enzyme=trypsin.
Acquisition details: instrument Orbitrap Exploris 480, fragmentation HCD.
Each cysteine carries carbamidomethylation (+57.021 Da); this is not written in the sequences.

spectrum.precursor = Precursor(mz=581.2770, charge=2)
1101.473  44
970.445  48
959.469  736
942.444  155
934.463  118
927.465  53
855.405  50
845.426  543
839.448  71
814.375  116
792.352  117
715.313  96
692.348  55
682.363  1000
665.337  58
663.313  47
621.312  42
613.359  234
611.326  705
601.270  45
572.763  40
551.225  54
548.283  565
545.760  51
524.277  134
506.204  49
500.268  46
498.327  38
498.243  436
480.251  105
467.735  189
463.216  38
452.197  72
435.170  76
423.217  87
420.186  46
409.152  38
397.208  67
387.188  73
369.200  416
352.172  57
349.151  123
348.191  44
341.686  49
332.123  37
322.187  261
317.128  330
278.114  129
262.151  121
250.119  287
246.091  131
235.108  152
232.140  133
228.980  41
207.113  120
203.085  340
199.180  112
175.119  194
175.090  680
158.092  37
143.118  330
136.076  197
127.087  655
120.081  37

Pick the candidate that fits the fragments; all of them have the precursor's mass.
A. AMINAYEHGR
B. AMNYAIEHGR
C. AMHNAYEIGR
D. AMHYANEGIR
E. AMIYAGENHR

Choice B (AMNYAIEHGR). Tally of matched b and y ions: 7 for A, 14 for B, 5 for C, 4 for D and 4 for E.

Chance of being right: 99%
Annotation:
175.119	y1
232.140	y2
369.200	y3
498.243	y4
611.326	y5
682.363	y6
341.686	y6^2+
845.426	y7
423.217	y7^2+
959.469	y8
545.760	y9^2+
203.085	b2
317.128	b3
551.225	b5
158.092	y1-17
352.172	y3-17
665.337	y6-17
942.444	y8-17
175.090	a2
572.763	p-17^2+
207.113	YA-28 internal
235.108	YA internal
246.091	MN internal
250.119	NY-28 internal
278.114	NY internal
348.191	YAI internal
349.151	NYA internal
409.152	MNY internal
136.076	Y immonium